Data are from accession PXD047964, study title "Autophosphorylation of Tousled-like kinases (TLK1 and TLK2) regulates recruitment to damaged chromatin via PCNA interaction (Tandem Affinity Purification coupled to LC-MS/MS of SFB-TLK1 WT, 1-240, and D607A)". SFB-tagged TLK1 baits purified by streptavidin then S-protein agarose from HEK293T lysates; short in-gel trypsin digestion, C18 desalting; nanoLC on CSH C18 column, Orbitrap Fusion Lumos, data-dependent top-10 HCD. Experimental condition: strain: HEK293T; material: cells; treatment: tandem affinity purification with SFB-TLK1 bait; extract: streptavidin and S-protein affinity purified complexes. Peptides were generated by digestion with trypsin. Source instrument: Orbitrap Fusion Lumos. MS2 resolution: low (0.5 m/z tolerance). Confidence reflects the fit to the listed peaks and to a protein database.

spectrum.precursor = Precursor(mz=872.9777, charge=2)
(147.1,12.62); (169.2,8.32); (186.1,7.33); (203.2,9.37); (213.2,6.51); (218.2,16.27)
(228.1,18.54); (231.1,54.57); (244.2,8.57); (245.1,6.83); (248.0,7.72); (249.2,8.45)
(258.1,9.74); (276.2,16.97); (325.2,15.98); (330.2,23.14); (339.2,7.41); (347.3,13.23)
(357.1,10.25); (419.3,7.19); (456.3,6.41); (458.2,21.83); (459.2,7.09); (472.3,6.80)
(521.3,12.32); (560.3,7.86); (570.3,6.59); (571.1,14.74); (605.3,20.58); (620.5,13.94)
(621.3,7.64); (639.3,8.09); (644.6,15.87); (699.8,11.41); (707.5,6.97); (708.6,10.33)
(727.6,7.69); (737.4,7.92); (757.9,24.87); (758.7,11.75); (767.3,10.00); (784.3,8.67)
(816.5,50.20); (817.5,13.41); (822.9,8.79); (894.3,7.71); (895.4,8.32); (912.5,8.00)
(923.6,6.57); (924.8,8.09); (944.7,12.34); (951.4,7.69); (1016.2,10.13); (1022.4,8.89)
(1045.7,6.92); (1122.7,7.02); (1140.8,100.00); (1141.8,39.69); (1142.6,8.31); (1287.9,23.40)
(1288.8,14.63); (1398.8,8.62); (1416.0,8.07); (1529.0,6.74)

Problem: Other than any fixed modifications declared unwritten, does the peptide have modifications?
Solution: Negative.

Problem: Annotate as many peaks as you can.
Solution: 147.1 [y1] | 203.2 [a2] | 213.2 [b2-H2O] | 218.2 [y2] | 231.1 [b2] | 330.2 [b3] | 347.3 [y3] | 458.2 [b4] | 459.2 [b4 iso1] | 521.3 [y5] | 571.1 [y11^2] | 605.3 [b5] | 620.5 [y6] | 644.6 [y12^2] | 708.6 [y13^2] | 757.9 [y14^2] | 784.3 [b7-NH3] | 816.5 [y8] | 817.5 [y8 iso1] | 822.9 [y15^2] | 912.5 [b8-NH3] | 944.7 [y9] | 1122.7 [y11-H2O] | 1140.8 [y11] | 1141.8 [y11 iso1] | 1287.9 [y12] | 1288.8 [y12 iso1] | 1398.8 [b13] | 1416.0 [y13]

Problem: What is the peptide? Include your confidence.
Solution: TEVQFPVKPVVSSEAK - 99%